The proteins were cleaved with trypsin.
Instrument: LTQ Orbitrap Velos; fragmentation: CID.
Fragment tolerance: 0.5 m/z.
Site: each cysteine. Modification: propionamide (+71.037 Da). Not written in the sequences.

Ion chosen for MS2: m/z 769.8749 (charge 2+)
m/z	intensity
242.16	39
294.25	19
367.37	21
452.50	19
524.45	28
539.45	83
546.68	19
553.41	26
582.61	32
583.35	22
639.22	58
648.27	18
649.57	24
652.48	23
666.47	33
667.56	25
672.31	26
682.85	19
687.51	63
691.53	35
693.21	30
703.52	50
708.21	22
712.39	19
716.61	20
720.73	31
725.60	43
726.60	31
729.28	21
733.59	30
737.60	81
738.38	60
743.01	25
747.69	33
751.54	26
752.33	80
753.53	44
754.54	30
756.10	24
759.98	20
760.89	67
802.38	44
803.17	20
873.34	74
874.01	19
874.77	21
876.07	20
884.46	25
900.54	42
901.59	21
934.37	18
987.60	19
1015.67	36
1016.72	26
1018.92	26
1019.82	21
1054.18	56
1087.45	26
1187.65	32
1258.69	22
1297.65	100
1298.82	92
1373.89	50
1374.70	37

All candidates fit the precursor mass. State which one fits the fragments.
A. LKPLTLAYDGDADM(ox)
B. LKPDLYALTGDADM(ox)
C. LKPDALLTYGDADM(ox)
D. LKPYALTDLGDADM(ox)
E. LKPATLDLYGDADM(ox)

Select A (LKPLTLAYDGDADM(ox)).

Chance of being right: 99%
Marked peaks:
242.16	b2
452.50	b4
524.45	y5
553.41	b5
639.22	y6
649.57	b6-NH3
666.47	b6
687.51	b13++
737.60	b7
760.89	precursor-H2O++
802.38	y7
873.34	y8
900.54	b8
901.59	b8 iso1
987.60	a9
1015.67	b9
1016.72	b9 iso1
1087.45	y10
1187.65	b11
1258.69	b12
1297.65	y12
1298.82	y12 iso1
1373.89	b13
1374.70	b13 iso1